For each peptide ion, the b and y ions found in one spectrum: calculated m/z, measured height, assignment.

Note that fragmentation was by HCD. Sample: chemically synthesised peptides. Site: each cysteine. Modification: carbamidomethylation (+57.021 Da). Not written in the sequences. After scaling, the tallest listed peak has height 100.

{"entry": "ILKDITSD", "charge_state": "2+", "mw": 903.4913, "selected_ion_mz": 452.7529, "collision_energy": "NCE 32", "msms": [[134.045, 69, "y1"], [221.077, 89, "y2"], [227.175, 21, "b2"], [292.194, 4, "b5^2+"], [322.124, 21, "y3"], [355.270, 5, "b3"], [435.209, 10, "y4"], [470.297, 46, "b4"], [550.235, 4, "y5"], [583.381, 9, "b5"], [678.330, 100, "y6"], [684.429, 8, "b6"], [771.461, 3, "b7"], [791.415, 60, "y7"]]}

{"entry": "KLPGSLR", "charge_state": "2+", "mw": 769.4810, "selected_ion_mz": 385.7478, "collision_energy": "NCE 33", "msms": [[175.119, 21, "y1"], [242.186, 7, "b2"], [265.158, 24, "y5^2+"], [288.203, 2, "y2"], [375.235, 2, "y3"], [432.257, 11, "y4"], [529.309, 100, "y5"], [642.393, 8, "y6"]]}

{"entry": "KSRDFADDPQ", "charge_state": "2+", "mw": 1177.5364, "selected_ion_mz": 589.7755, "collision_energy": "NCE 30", "msms": [[147.076, 9, "y1"], [244.129, 100, "y2"], [359.156, 7, "y3"], [468.215, 12, "b8^2+"], [487.262, 5, "b4"], [516.741, 6, "b9^2+"], [705.368, 4, "b6"], [820.395, 12, "b7"], [935.422, 76, "b8"], [1050.449, 9, "y9"]]}

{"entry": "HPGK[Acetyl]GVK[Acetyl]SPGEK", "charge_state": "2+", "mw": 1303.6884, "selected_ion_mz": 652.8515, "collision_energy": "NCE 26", "msms": [[147.113, 4, "y1"], [235.119, 68, "b2"], [430.230, 15, "y4"], [462.246, 2, "b4"], [507.285, 1, "y9^2+"], [517.262, 6, "y5"], [535.796, 1, "y10^2+"], [584.322, 100, "y11^2+"], [618.336, 2, "b6"], [687.367, 4, "y6"], [788.441, 3, "b7"], [843.457, 6, "y8"], [875.473, 7, "b8"], [1013.563, 3, "y9"], [1029.548, 1, "b10"], [1070.584, 51, "y10"], [1158.590, 3, "b11"], [1167.637, 11, "y11"]]}

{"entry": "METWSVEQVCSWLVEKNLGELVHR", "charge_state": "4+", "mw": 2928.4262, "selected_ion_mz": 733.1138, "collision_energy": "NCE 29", "msms": [[175.119, 27, "y1"], [261.090, 58, "b2"], [262.669, 8, "y4^2+"], [312.178, 15, "y2"], [355.701, 8, "y6^2+"], [362.138, 31, "b3"], [411.246, 8, "y3"], [412.243, 8, "y7^2+"], [524.330, 12, "y4"], [533.312, 19, "y9^2+"], [597.833, 19, "y10^2+"], [613.989, 12, "y15^3+"], [635.249, 8, "b5"], [647.367, 46, "y11^2+"], [653.373, 12, "y5"], [703.909, 42, "y12^2+"], [710.394, 38, "y6"], [796.949, 19, "y13^2+"], [823.478, 8, "y7"], [840.465, 46, "y14^2+"], [863.360, 8, "b7"], [890.455, 8, "y22^3+"], [920.480, 100, "y15^2+"], [937.521, 31, "y8"], [970.015, 50, "y16^2+"], [1034.044, 19, "y17^2+"], [1098.565, 31, "y18^2+"], [1148.099, 8, "y19^2+"], [1191.615, 35, "y20^2+"], [1293.727, 8, "y11"]]}

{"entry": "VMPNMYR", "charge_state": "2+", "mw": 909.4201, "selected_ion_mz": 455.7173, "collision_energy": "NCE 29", "msms": [[175.119, 16, "y1"], [231.116, 8, "b2"], [338.182, 4, "y2"], [340.663, 54, "y5^2+"], [406.183, 1, "y6^2+"], [469.223, 13, "y3"], [583.266, 26, "y4"], [680.318, 100, "y5"], [811.359, 2, "y6"]]}

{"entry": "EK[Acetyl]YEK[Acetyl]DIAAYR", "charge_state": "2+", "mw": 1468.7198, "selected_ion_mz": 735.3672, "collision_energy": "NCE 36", "msms": [[175.119, 36, "y1"], [300.155, 49, "b2"], [338.182, 20, "y2"], [409.219, 33, "y3"], [439.740, 2, "y7^2+"], [463.219, 24, "b3"], [480.257, 57, "y4"], [592.261, 1, "b4"], [593.341, 90, "y5"], [708.367, 69, "y6"], [762.367, 2, "b5"], [878.473, 68, "y7"], [1007.516, 68, "y8"], [1170.579, 100, "y9"]]}

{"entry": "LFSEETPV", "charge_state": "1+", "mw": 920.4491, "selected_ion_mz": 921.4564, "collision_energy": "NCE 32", "msms": [[215.139, 100, "y2"], [261.160, 26, "b2"], [316.187, 29, "y3"], [348.192, 18, "b3"], [445.229, 2, "y4"], [477.234, 8, "b4"], [606.277, 6, "b5"], [707.325, 9, "b6"]]}

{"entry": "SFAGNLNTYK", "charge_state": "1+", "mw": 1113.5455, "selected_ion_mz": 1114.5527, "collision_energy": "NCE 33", "msms": [[147.113, 13, "y1"], [235.108, 25, "b2"], [306.145, 20, "b3"], [310.176, 36, "y2"], [363.166, 14, "b4"], [411.224, 48, "y3"], [477.209, 31, "b5"], [525.267, 100, "y4"], [590.293, 50, "b6"], [638.351, 46, "y5"], [704.336, 8, "b7"], [752.394, 15, "y6"], [805.384, 18, "b8"], [809.415, 37, "y7"], [880.452, 33, "y8"], [968.447, 4, "b9"]]}